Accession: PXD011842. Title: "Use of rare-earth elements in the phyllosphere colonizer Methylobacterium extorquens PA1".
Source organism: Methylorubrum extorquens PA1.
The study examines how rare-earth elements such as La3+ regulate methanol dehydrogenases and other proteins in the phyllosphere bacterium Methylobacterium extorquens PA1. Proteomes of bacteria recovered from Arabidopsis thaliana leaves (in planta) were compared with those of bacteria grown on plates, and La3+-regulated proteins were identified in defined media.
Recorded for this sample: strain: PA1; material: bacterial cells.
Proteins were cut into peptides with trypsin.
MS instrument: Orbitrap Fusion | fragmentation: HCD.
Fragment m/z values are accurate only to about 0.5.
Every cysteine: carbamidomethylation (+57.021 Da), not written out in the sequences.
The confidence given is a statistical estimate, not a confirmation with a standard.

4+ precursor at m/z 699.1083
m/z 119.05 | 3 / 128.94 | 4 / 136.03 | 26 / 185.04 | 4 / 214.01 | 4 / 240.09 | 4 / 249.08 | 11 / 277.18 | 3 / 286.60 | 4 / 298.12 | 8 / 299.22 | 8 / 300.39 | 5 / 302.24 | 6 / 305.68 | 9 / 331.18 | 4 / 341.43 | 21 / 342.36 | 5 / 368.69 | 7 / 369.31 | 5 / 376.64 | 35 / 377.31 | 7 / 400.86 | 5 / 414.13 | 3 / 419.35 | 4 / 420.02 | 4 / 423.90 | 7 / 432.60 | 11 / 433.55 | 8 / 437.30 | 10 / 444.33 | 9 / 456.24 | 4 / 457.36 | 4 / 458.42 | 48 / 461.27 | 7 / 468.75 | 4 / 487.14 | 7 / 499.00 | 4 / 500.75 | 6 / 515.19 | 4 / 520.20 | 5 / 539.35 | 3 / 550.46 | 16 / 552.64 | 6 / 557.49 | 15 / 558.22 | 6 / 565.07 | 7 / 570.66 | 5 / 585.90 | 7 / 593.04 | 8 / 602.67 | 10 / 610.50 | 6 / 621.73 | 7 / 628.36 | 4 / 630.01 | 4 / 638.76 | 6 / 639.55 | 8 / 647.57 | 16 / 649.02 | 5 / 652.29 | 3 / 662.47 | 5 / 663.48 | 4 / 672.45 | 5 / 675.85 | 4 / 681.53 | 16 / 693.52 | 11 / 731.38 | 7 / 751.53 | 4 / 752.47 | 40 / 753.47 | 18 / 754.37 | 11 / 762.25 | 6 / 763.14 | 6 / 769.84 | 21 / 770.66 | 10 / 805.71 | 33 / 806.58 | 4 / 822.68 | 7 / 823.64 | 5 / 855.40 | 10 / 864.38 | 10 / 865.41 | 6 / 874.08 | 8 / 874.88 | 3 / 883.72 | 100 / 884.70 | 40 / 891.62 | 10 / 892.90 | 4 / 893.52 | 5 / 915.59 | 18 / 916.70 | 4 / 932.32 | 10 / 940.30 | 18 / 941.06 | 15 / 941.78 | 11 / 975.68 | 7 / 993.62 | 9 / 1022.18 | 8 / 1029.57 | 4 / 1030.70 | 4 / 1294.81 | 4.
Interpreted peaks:
864.38: y6
647.57: y10^2
805.71: y13^2 +SQT
855.40: y14^2 +V
883.72: y15^2 +G
940.30: y16^2 +I
610.50: b5
305.68: b5^2
681.53: b6 +A
341.43: b6^2
752.47: b7 +A
376.64: b7^2
915.59: b8 +Y
458.42: b8^2
593.04: b11^2 +IGV
136.03: imm(Y)
753.47: b7 isotope
865.41: y6 isotope
916.70: b8 isotope
Match: LRPDQAAYIGVSQTGPFKPEHYRY
How sure: 0.99
Mods: none
Molecular formula: C128H189N35O36
Theoretical neutral mass: 2792.4034 Da
Precursor mass error: +0.2 ppm
Bond coverage: 9 of 23
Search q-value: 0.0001
Protein's organism: Methylorubrum extorquens
Order taken from the database: L1-Q5, S12-T14, G15-K18, P19-Y24